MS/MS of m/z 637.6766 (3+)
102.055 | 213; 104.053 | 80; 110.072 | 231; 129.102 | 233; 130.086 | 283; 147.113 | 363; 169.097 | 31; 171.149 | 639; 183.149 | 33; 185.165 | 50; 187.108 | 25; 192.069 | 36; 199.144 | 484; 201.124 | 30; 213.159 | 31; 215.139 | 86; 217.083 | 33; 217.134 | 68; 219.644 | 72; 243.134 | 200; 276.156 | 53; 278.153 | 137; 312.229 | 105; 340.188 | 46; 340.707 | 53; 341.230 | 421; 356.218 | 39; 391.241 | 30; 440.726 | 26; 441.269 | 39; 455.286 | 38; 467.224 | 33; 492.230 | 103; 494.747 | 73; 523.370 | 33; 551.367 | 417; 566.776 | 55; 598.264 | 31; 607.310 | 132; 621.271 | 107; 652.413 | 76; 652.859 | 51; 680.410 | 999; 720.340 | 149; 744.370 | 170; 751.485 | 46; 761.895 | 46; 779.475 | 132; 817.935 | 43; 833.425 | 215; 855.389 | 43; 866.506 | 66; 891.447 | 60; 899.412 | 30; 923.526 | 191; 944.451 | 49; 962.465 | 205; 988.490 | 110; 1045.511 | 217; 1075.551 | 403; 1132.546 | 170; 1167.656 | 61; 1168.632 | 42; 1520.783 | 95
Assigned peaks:
680.410: b6
341.230: b3
551.367: b5
147.113: y1
130.086: y1-NH3
129.102: y1-H2O
110.072: H immonium
1045.511: y9
102.055: E immonium
243.134: int(LE)
923.526: b9
1132.546: y10
744.370: y6
278.153: y2
607.310: y5
779.475: b7
988.490: y8
1520.783: b14
215.139: int(LE-CO)
104.053: M immonium
652.413: a6
494.747: y8++
219.644: b4++
866.506: b8
1167.656: b11
891.447: y7
566.776: y10++
340.707: b6++
652.859: b12++
751.485: a7
340.188: int(PLE)
467.224: int(HSEL)
217.083: int(SE)
523.370: a5
169.097: int(VS-H2O)
598.264: int(PFHSE)
391.241: y3
187.108: int(VS)
Ranked matches:
1. RAIPLEVSGPFHSELMK: near certain, 99%
Mods: none
Molecular formula: C86H139N23O24S
Theoretical neutral mass: 1910.0084 Da
Precursor error: -0.2 ppm
Bonds covered: 13 of 16
Protein match: Malonyl CoA-acyl carrier protein transacylase (fabD, P71019)
Residues: 190-206
Protein's organism: Bacillus subtilis
Measured neutral mass: 1910.008 Da
Order not fixed by the main ion series: R1-I3, S13-E14

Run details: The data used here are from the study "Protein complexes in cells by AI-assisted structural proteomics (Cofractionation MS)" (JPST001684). Origin (species): Bacillus subtilis subsp. subtilis str. 168. Recorded for this sample: strain: 168. Protein digestion was performed with trypsin. The spectra were recorded on Q Exactive.